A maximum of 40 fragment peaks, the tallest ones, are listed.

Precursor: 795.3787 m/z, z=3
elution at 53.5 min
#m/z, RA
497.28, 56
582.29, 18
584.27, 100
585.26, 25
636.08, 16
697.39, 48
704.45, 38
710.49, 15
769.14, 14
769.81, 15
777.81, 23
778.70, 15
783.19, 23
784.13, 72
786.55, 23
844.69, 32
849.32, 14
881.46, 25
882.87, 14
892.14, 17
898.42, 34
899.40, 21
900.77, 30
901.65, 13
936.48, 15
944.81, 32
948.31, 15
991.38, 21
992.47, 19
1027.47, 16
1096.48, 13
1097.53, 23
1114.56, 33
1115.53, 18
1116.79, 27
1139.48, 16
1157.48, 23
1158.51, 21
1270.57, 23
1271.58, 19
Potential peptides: {"ELTDGHFEDILSENSISDQTK[Label:13C(6)]": "fairly high, 90%"}
Modifications: a heavy SILAC label on K21
Molecular formula: C94[13C]6H156N26O41
Error: +0.8 ppm
Matched intensity: 63%
Source protein: Serpin B5 (Serpinb5, P70124)
Location: 138-158
Species: Mus musculus
Identified fragments: y4 497.28; y5 584.27; y6 697.39; y8 898.42; y9 1027.47; y10 1114.56; b10 1157.48; b11 1270.57; b11^2 636.08; b15^2 844.69; b16^2 900.77; b17^2 944.81; b20^2 1116.79; y8-NH3 881.46; y10-H2O 1096.48; y10-NH3 1097.53; b10-H2O 1139.48; y5 13C 585.26; y8 13C 899.40; y10 13C 1115.53; b10 13C 1158.51; b11 13C 1271.58

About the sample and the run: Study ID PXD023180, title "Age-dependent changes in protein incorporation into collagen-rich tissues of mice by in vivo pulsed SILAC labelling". The sample originates from Mus musculus. Sample conditions: treatment: pulsed SILAC heavy lysine diet. The protein sample was treated with trypsin for digestion. The peptide ions were fragmented by CID. Fragments were measured at unit resolution, so match them within 0.5 m/z.